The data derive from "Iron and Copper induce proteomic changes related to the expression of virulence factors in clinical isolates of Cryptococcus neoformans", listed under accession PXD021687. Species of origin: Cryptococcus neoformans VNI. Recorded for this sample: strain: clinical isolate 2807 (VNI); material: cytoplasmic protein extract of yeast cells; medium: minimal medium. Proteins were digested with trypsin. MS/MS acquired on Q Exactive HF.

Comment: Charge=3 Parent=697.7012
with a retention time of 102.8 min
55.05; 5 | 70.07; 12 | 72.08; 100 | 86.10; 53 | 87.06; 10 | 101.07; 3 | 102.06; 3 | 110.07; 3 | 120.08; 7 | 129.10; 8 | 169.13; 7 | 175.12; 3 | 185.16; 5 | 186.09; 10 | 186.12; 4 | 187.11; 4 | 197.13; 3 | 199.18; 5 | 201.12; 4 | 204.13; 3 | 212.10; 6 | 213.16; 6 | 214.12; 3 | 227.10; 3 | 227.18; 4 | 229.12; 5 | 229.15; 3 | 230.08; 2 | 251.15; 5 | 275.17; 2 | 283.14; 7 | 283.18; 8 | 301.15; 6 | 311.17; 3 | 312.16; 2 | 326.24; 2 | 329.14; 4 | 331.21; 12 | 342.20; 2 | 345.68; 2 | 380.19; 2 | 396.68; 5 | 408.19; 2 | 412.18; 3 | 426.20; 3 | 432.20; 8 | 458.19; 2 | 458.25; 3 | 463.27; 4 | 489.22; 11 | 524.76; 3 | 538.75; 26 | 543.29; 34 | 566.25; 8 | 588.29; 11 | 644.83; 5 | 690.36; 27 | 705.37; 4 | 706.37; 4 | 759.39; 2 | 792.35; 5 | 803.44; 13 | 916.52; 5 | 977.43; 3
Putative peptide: HIAEDPEANVVILFPDGVR
P(correct): 99%
Also possible: none in contention
Modifications: none | Monoisotopic mass: 2090.0797 Da | Precursor error: +1.0 ppm | Bond coverage: 12 of 18 | Protein's organism: Cryptococcus neoformans | Residues the ladder does not order: H1-I2, A3-D5, P6-E7, P15-D16, G17-V18
Annotated peaks:
y1: 175.12
y3: 331.21
y5: 543.29
y6: 690.36
y6++: 345.68
y7: 803.44
y8: 916.52
b2: 251.15
b5: 566.25
b7: 792.35
b7++: 396.68
b8++: 432.20
b9: 977.43
b9++: 489.22
b10++: 538.75
b11++: 588.29
b12++: 644.83
internal-VI-CO: 185.16
internal-AN: 186.09
internal-NV-CO: 186.12
internal-IL-CO: 199.18
internal-VI: 213.16
internal-NV: 214.12
internal-PE: 227.10
internal-IL: 227.18
internal-VIL: 326.24
internal-PEAN: 412.18
Imm-P: 70.07
Imm-V: 72.08
Imm-L/I: 86.10
Imm-N: 87.06
Imm-E: 102.06
Imm-H: 110.07
Imm-F: 120.08